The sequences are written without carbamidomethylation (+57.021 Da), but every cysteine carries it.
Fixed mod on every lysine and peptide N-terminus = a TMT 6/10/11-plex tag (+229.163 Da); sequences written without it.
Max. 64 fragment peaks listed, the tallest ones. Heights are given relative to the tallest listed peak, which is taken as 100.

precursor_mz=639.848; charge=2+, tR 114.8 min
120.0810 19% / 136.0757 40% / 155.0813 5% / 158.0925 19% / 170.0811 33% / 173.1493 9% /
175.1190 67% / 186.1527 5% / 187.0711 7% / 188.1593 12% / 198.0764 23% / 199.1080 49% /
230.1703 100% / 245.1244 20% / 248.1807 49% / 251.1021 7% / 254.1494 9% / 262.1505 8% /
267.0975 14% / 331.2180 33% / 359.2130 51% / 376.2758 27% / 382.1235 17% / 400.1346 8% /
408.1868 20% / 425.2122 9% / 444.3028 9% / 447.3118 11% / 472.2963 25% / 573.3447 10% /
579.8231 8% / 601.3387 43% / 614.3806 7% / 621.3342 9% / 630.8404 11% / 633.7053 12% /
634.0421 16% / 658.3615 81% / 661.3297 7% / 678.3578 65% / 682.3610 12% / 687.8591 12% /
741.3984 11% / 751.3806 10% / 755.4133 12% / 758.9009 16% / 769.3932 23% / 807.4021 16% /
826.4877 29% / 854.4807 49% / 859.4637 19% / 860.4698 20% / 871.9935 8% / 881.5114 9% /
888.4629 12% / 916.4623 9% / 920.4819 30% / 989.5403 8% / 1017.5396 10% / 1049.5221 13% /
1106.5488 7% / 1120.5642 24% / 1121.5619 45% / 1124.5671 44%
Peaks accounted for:
- y(1) +R, 175.1190
- y(2) +S, 262.1505
- y(3) +Y, 425.2122
- y(5) +PV, 621.3342
- y(6) +G, 678.3578
- y(7) +E, 807.4021
- y(8) +L, 920.4819
- b(1) +E, 359.2130
- b(2) +L, 472.2963
- b(3) +E, 601.3387
- b(4) +G, 658.3615
- b(5) +P, 755.4133
- b(6) +V, 854.4807
- b(7) +Y, 1017.5396
- y(1)-NH3, 158.0925
- y(2)-NH3, 245.1244
- y(3)-NH3, 408.1868
- y(6)-NH3, 661.3297
- a(1), 331.2180
- a(2), 444.3028
- a(3), 573.3447
- a(6), 826.4877
- prec-H2O(2+), 630.8404
- GP internal, 155.0813
- EG internal, 187.0711
- YS internal, 251.1021
- GPV internal, 254.1494
- immonium Y, 136.0757
- whole tag, 230.1703
Potential peptides:
1. ELEGPVYSR	99%
Modified residues: only the fixed ones
Elemental formula: C54[13C]4H92N13[15N]O18
Calculated monoisotopic mass: 1277.6819 Da
Explained intensity: 56%
Cleavages seen: 8 of 8
Protein: SLIT-ROBO Rho GTPase-activating protein 2 (SRGAP2, O75044)
Protein positions: 684-692
Taxon: Homo sapiens
Neutral mass: 1277.681 Da

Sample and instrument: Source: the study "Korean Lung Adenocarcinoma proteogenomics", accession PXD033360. Species: Homo sapiens. Sample conditions: material: lung tissue; clinical group: never-smoker lung adenocarcinoma without EGFR or ALK alteration; extract: tryptic peptides, high-pH reversed-phase fraction, global proteome; fraction: 21. Cleavage enzyme: trypsin. The measurements used Q Exactive as the mass spectrometer and HCD for fragmentation.